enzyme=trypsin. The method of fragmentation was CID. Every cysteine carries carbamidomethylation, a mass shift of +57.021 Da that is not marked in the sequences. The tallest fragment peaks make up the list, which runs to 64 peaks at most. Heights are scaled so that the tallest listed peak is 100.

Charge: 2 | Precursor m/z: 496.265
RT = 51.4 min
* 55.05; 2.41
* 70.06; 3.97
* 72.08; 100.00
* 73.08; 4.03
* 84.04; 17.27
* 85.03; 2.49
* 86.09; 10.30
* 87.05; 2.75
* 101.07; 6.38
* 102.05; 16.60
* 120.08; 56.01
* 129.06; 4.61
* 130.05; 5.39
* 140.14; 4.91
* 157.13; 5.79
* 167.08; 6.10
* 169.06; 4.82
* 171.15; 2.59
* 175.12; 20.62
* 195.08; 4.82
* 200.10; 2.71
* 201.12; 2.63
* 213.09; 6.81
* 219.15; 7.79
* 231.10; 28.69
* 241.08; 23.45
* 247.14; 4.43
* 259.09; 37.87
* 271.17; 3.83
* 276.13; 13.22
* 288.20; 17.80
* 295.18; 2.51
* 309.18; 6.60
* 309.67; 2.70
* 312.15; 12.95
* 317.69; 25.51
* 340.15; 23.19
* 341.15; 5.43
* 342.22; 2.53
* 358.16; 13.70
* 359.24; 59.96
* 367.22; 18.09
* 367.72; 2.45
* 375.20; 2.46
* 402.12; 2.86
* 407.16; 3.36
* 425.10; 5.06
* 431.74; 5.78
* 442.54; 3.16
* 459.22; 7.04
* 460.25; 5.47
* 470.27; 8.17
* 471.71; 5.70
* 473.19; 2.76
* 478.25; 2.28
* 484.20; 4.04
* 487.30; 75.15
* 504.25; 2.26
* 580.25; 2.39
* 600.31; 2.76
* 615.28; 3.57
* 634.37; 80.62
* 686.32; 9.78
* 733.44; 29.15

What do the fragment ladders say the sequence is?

From precursor m/z 496.265 and charge 2+, the neutral mass comes to 990.515 Da.

y series | from C-terminus | start H2O + H+ (19.018):
y1 175.12: +156.10 = R
y2 288.20: +113.08 = L/I
y3 359.24: +71.04 = A
y4 487.30: +128.06 = Q
y5 634.37: +147.07 = F
y6 733.44: +99.07 = V
From the final y ion to the full peptide (MH+): 258.08 = tentatively E + E

b ions: N-terminus first, starting mass one proton (1.007):
b2 259.09: +258.08 = tentatively E + E
b3 358.16: +99.07 = V

Sequence with mass gaps: <gap 258.08>VFQALR. L is written for L/I.

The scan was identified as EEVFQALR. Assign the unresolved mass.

258.08: EE, 258.085 by calculation
The peptide's calculated mass is 990.513 Da.

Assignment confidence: 0.99
Identified fragments: 72.08 = imm(V), 73.08 = imm(V) 13C, 84.04 = imm(E-H2O), 86.09 = imm(L/I), 101.07 = imm(Q), 102.05 = a1, 120.08 = imm(F), 175.12 = y1, 200.10 = int QA, 231.10 = a2, 241.08 = b2-H2O, 259.09 = b2, 271.17 = y2-NH3, 276.13 = int FQ, 288.20 = y2, 309.18 = y5-NH3 2+, 317.69 = y5 2+, 340.15 = b3-H2O, 342.22 = y3-NH3, 358.16 = b3, 359.24 = y3, 367.22 = y6 2+, 375.20 = int VFQ, 431.74 = y7 2+, 470.27 = y4-NH3, 487.30 = y4, 504.25 = int EVFQ, 615.28 = b5-H2O, 634.37 = y5, 686.32 = b6-H2O, 733.44 = y6